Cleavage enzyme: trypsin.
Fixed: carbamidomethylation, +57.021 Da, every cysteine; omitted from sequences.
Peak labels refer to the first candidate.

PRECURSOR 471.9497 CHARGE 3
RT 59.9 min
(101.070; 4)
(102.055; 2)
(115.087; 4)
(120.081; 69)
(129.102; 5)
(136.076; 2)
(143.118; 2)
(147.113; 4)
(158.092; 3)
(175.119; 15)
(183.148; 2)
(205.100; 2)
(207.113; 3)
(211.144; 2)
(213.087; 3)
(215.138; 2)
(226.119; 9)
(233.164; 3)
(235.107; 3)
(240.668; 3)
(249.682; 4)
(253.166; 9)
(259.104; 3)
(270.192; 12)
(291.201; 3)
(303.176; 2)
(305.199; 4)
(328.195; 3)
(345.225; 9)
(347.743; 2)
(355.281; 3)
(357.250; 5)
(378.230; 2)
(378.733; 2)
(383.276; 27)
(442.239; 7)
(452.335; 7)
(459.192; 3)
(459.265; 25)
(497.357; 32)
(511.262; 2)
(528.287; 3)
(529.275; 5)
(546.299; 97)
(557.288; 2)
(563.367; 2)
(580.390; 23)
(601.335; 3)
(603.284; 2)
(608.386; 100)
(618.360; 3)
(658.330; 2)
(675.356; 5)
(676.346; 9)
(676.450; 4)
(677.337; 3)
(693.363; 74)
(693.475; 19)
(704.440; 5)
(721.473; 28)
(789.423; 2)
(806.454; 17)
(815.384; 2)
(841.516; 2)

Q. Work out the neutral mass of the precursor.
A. 1412.827 Da, from (m/z − 1.00728) × 3.

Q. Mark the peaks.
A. 608.39 b5 | 546.30 y5 | 693.36 y6 | 120.08 imm F | 721.47 b6 | 383.28 b3 | 459.27 y4 | 580.39 a5 | 693.48 a6 | 806.45 y7 | 175.12 y1 | 270.19 b2 | 676.35 y6-NH3 | 253.17 b2-NH3 | 226.12 int. PQ | 345.23 y3 | 442.24 y4-NH3 | 675.36 y6-H2O | 529.28 y5-NH3 | 704.44 b6-NH3 | 101.07 imm Q | 207.11 int. FS-CO | 259.10 int. SNG | 240.67 b4^2+ | 328.20 y3-NH3 | 528.29 y5-H2O | 355.28 a3 | 158.09 y1-NH3 | 235.11 int. FS | 789.42 y7-NH3 | 183.15 int. IP-CO | 211.14 int. IP

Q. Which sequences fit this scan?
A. LRIPQIFSNGLR (very strong, 99%)

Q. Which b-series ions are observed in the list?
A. b2, b3, b4, b5 and b6.

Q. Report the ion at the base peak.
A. It is b5 at m/z 608.386: the first 5 residues (LRIPQ), charge 1+.

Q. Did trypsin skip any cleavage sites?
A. 1 skipped, after R2.

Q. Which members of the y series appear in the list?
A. y1, y3, y4, y5, y6 and y7.